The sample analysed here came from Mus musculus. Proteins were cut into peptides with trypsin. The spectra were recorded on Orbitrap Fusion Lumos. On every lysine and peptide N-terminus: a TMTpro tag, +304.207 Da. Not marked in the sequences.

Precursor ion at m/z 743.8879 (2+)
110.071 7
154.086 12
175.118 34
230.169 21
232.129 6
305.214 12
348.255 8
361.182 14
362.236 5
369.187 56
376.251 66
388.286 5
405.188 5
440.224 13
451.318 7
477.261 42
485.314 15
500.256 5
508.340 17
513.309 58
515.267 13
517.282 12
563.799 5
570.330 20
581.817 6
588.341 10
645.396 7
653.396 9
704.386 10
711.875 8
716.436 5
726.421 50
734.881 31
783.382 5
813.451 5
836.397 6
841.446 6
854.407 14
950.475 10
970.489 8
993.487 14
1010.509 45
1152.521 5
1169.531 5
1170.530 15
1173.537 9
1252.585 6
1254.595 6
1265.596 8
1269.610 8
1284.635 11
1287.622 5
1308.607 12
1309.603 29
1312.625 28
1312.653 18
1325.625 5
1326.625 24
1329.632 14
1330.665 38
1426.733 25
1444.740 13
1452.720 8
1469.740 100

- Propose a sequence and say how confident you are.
  GDINHERGER - 0.99

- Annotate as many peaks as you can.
  1010.509 = y8, 477.261 = b2, 175.118 = y1, 734.881 = prec-H2O 2+, 1312.653 = b9, 361.182 = y3, 993.487 = y8-NH3, 517.282 = y4, 305.214 = intact tag, 704.386 = b4, 970.489 = b6, 110.071 = imm. H, 841.446 = b5, 783.382 = y6, 813.451 = a5, 500.256 = y4-NH3, 362.236 = b1, 563.799 = b7 2+